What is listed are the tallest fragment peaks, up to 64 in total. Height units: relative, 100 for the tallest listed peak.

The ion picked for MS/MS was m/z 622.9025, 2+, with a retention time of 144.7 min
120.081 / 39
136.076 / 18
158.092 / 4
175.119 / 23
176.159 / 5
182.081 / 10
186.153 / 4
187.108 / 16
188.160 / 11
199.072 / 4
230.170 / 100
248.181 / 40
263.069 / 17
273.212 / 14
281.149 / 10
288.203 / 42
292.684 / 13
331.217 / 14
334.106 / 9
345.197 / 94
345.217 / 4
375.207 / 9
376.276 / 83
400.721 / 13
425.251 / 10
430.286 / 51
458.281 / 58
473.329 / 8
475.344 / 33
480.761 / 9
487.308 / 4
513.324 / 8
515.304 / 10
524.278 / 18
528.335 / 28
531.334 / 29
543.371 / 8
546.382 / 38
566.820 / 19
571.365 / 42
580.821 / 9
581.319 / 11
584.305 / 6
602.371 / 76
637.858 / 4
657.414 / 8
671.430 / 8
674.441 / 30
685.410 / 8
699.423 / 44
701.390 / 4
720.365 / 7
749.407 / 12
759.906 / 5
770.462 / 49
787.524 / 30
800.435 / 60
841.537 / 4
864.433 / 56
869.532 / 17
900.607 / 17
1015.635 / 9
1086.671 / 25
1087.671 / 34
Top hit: (tmt)-DILQAVK(tmt)
Match confidence: confident
Chemical formula: C51[13C]8H103N11[15N]2O15 | Share of listed intensity explained: 48% | Cleavages seen: 6 of 6 | Protein: Protein Niban 2 (NIBAN2, Q96TA1) | Residues: 548-554 | Species: Homo sapiens | Precursor neutral mass: 1243.790 Da
Fragment matches:
m/z 230.17: cleaved tag
m/z 345.20: b1
m/z 376.28: y1
m/z 458.28: b2
m/z 430.29: a2
m/z 770.46: b5
m/z 699.42: b4
m/z 571.37: b3
m/z 546.38: y3
m/z 475.34: y2
m/z 674.44: y4
m/z 787.52: y5
m/z 900.61: y6
m/z 869.53: b6
m/z 657.41: y4-17
m/z 543.37: a3
m/z 671.43: a4
m/z 841.54: a6

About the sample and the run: Organism of origin: Homo sapiens. Experimental condition: material: lung tissue; clinical group: never-smoker lung adenocarcinoma without EGFR or ALK alteration; extract: tryptic peptides, high-pH reversed-phase fraction, global proteome; fraction: 13. Proteolysis: trypsin. For these measurements the instrument was Q Exactive and fragmentation was done by HCD.